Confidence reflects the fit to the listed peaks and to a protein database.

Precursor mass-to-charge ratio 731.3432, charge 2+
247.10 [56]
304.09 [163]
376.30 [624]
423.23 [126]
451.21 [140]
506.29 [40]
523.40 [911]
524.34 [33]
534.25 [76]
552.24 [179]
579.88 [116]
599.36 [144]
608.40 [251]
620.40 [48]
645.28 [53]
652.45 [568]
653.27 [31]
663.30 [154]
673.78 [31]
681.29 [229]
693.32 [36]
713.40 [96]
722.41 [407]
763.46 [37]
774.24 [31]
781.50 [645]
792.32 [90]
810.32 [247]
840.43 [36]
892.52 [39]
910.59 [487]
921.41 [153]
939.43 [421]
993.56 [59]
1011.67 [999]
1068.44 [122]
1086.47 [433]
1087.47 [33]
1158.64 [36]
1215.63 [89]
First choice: DMGFTEEEFK(tmt) (0.99)
Molecular formula: C62[13C]4H97N12[15N]O22S
Calculated mass: 1460.6696 Da
Intensity explained: 95%
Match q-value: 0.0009
Source protein: Adenosine deaminase (ADA, P00813)
Protein positions: 314-323
Measured neutral mass: 1460.672 Da
Assigned peaks: y6 1011.67; y2 523.40; y4 781.50; y1 376.30; y3 652.45; y5 910.59; b9 1086.47; b8 939.43; p-H2O++ 722.41; y8++ 608.40; b7 810.32; b6 681.29; b5 552.24; b3 304.09; b6-H2O 663.30; b8-H2O 921.41; y8-H2O++ 599.36; b4 451.21; a4 423.23; b9-H2O 1068.44; y7++ 579.88; b7-H2O 792.32; y8 1215.63; b5-H2O 534.25; y6-H2O 993.56; b2 247.10; y5-H2O 892.52; y4-H2O 763.46; y7 1158.64; b9 iso1 1087.47; y9++ 673.78

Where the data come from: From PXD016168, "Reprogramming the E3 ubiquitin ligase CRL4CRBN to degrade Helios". Sample: Homo sapiens. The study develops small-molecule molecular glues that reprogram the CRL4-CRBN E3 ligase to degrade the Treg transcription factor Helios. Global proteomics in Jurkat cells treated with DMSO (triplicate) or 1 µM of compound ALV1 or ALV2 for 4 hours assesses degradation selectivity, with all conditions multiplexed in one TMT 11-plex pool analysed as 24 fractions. Sample details: run type: fraction series; strain: Jurkat; material: cells; health: T-cell acute lymphoblastic leukemia cell line; time: 4 hours; tmt channels: vehicle (DMSO) x3, ALV1 1 µM, ALV2 1 µM; fraction: 23. The proteins underwent trypsin digestion. MS2 spectra: CID, acquired on Orbitrap Fusion Lumos. The fragment scans are low resolution (about ±0.5 m/z).